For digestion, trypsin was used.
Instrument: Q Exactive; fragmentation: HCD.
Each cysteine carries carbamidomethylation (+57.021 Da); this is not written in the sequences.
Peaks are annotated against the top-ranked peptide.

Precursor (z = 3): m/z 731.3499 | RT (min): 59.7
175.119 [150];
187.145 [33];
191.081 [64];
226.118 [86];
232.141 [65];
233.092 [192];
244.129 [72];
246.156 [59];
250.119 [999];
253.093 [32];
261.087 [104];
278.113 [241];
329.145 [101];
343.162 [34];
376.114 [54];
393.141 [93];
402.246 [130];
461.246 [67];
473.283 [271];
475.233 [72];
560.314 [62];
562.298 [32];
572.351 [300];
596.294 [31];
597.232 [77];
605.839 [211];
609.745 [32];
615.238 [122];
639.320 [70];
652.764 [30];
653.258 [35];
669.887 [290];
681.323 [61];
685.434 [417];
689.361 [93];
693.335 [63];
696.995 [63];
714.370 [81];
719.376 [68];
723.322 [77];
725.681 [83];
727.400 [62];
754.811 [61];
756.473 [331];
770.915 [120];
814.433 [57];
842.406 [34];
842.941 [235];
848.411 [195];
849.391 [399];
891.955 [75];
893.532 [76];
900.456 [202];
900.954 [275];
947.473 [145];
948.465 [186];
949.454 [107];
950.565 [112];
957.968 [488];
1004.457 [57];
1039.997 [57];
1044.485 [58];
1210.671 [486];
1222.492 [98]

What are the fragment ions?
175.119 y1; 246.156 y2; 402.246 y4; 473.283 y5; 572.351 y6; 685.434 y7; 756.473 y8; 893.532 y9; 1210.671 y12; 605.839 y12++; 669.887 y13++; 727.400 y14++; 770.915 y15++; 814.433 y16++; 842.941 y17++; 900.456 y18++; 957.968 y19++; 693.335 y20+++; 278.113 b2; 393.141 b3; 949.454 y19-NH3++; 261.087 b2-NH3; 376.114 b3-NH3; 250.119 a2; 725.681 p-NH3+++; 244.129 internal DK; 900.954 y18++ M+1

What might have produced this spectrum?
NYDDGSSDKPYGHALVAGVAR
Match confidence: 99%